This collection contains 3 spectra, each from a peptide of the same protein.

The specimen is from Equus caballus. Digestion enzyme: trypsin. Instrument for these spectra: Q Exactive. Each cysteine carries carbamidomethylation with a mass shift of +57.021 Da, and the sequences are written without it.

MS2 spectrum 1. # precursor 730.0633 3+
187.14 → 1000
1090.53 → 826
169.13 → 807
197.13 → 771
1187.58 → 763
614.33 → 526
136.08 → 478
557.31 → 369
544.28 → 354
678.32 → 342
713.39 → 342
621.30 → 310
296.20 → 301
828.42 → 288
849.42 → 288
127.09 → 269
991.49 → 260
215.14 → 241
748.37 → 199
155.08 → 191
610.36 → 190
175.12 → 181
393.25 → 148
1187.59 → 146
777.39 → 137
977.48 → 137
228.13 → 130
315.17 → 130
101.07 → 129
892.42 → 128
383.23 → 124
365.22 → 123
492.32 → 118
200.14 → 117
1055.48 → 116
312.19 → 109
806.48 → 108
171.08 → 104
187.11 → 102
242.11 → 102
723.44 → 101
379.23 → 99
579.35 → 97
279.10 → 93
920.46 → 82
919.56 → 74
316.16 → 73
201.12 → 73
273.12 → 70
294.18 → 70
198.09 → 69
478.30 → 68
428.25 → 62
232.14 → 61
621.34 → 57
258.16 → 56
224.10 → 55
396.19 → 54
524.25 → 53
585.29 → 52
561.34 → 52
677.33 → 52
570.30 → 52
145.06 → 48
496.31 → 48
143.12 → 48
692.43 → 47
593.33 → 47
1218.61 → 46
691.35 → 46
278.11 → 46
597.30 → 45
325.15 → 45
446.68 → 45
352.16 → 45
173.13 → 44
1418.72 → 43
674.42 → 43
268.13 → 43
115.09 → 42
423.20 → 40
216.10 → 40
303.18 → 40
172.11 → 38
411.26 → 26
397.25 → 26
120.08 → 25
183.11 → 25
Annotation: {"imm(Y)": 136.08, "y1": 175.12, "a2": 187.14, "b2-H2O": 197.13, "b2": 215.14, "y2-CH4SO": 258.16, "b3-H2O": 294.18, "internal-VPV": 296.20, "b3": 312.19, "internal-SLN": 315.17, "internal-PVVS": 383.23, "b4-H2O": 393.25, "b4": 411.26, "y3": 423.20, "internal-SLNI": 428.25, "internal-PVPVV": 492.32, "internal-PVVSL": 496.31, "y4": 524.25, "y5-CH4SO": 557.31, "internal-PVPVVS": 579.35, "internal-PVVSLN": 610.36, "y6-CH4SO": 614.33, "y5": 621.30, "y6": 678.32, "y7-CH4SO": 713.39, "y7": 777.39, "y8-CH4SO": 828.42, "y8": 892.42, "y9-CH4SO": 991.49, "y9": 1055.48, "y11-CH4SO": 1218.61, "y13-CH4SO": 1418.72}
Top hit: TLPVPVVSLNIYDVGPTTM(+15.99)R
Probability correct: 0.99

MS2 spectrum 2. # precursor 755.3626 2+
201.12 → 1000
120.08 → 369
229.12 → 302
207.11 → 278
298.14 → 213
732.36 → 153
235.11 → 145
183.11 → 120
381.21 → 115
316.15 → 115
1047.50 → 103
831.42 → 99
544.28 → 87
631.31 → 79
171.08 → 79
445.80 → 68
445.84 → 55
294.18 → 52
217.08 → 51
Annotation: {"imm(F)": 120.08, "a2": 201.12, "internal-SF-CO": 207.11, "internal-SE": 217.08, "b2": 229.12, "internal-SF": 235.11, "y2": 294.18, "b3-H2O": 298.14, "b3": 316.15, "y3": 381.21, "y4": 544.28, "y5": 631.31, "y6": 732.36, "y7": 831.42, "y9": 1047.50}
Top hit: DLSFSEVTSYSFK
Probability correct: 0.99

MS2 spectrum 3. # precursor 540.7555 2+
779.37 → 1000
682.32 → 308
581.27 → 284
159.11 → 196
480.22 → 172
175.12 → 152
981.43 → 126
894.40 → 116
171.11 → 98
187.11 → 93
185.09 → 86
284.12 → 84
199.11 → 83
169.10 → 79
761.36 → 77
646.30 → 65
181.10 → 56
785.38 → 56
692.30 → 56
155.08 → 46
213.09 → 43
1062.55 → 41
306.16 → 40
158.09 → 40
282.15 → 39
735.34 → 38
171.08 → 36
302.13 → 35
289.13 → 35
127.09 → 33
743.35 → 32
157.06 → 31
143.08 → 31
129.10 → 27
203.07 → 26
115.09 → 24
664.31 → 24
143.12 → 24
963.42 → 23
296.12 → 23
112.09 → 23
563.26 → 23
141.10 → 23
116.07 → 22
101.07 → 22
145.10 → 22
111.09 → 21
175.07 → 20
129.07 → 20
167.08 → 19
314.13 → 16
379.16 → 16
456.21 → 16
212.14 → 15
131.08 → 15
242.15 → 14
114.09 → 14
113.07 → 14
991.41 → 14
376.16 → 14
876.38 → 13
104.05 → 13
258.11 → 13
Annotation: {"imm(M)": 104.05, "imm(R-NH3)": 112.09, "internal-SS-H2O": 157.06, "y1-NH3": 158.09, "a2": 159.11, "b2-H2O": 169.10, "internal-PT-CO": 171.11, "internal-SS": 175.07, "y1": 175.12, "internal-PT-H2O": 181.10, "internal-DP-CO": 185.09, "b2": 187.11, "internal-PT": 199.11, "internal-SD": 203.07, "internal-DP": 213.09, "b3-H2O": 284.12, "y2-NH3": 289.13, "internal-DPT-H2O": 296.12, "b3": 302.13, "y2": 306.16, "internal-DPT": 314.13, "y3-NH3": 376.16, "y4": 480.22, "y5-H2O": 563.26, "y5": 581.27, "y6-H2O": 664.31, "y6": 682.32, "y7-H2O": 761.36, "y7": 779.37, "y8-H2O": 876.38, "y8": 894.40, "y9-H2O": 963.42, "y9": 981.43}
Top hit: VSDPTTSSMR
Probability correct: 0.99

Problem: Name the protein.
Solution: Collagen alpha-1(XII) chain (COL12A1, A0A3Q2HPX3).